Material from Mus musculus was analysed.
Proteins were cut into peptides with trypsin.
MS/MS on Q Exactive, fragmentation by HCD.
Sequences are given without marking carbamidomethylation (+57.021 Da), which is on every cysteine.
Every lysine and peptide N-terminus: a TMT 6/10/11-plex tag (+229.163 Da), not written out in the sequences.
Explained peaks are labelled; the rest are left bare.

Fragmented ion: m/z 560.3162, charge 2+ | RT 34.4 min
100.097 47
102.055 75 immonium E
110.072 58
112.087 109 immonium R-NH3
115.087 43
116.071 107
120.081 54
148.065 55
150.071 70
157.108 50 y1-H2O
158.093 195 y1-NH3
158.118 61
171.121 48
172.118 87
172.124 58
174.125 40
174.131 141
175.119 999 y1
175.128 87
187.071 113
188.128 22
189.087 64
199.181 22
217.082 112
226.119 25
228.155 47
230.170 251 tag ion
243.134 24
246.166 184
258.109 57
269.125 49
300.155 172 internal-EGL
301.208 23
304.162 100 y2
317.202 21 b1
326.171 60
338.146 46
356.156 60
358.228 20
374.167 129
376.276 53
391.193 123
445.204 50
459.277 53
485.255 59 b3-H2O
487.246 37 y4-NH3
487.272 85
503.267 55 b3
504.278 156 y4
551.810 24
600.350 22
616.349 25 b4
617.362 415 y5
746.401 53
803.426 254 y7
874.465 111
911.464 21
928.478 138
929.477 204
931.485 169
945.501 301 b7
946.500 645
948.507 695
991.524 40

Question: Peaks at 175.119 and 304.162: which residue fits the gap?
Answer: The gap equals 129.043 and corresponds to glutamate (E), which has a residue mass of 129.043.

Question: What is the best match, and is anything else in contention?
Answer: SEGLSLER
Assignment confidence: good, 85%

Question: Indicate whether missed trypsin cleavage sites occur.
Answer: Zero missed sites.